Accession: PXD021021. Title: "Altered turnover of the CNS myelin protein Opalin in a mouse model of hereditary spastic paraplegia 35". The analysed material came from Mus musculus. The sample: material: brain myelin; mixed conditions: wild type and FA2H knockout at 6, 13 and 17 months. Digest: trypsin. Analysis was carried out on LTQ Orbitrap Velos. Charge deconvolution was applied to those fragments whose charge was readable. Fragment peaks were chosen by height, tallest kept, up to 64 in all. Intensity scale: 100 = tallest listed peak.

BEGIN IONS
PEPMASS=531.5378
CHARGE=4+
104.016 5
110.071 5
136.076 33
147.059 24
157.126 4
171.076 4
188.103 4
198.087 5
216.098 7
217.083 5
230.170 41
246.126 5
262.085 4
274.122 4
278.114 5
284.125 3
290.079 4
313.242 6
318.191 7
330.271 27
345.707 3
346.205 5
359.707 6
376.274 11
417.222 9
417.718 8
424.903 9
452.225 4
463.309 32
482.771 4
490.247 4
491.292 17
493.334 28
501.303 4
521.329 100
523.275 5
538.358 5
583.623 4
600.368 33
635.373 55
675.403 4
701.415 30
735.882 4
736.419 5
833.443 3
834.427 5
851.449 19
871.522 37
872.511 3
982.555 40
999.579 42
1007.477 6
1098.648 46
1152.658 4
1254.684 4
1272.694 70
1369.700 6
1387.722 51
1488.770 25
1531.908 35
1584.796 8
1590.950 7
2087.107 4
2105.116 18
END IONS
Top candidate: K(tmt)YNTDC(pam)VQGLTHSK(tmt)
P(correct): 90%
Other possibilities: (tmt)-KYNTDC(pam)VQGLTHSK(tmt) (10%)
Molecular formula: C86[13C]8H153N23[15N]2O28S
Share of listed intensity explained: 85%
Backbone bonds with an ion: 11 of 13
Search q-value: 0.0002
Protein: Sodium/potassium-transporting ATPase subunit alpha-3 (Atp1a3, Q6PIC6)
Protein positions: 44-57
Fragment matches, assuming the first: 110.07 (imm. H), 136.08 (imm. Y), 188.10 (internal NT-CO), 198.09 (internal NT-H2O), 216.10 (internal NT), 217.08 (internal TD), 230.17 (intact tag), 246.13 (internal C(pam)V-CO), 262.09 (internal DC(pam)-CO), 274.12 (internal C(pam)V), 278.11 (internal YN), 290.08 (internal DC(pam)), 318.19 (b3 2+), 330.27 (a1), 359.71 (b4-H2O 2+), 376.27 (y1), 417.22 (b5-H2O 2+), 417.72 (b5-NH3 2+), 424.90 (y9 3+), 463.31 (y2), 491.29 (y7-H2O 2+), 493.33 (a2), 521.33 (b2), 600.37 (y3), 635.37 (b3), 701.42 (y4), 735.88 (y11-H2O 2+), 736.42 (b4), 833.44 (b5-H2O), 834.43 (b5-NH3), 851.45 (b5), 871.52 (y6), 982.56 (y7-NH3), 999.58 (y7), 1007.48 (b6-H2O), 1098.65 (y8), 1254.68 (y9-H2O), 1272.69 (y9), 1369.70 (y10-H2O), 1387.72 (y10), 1488.77 (y11), 1584.80 (y12-H2O)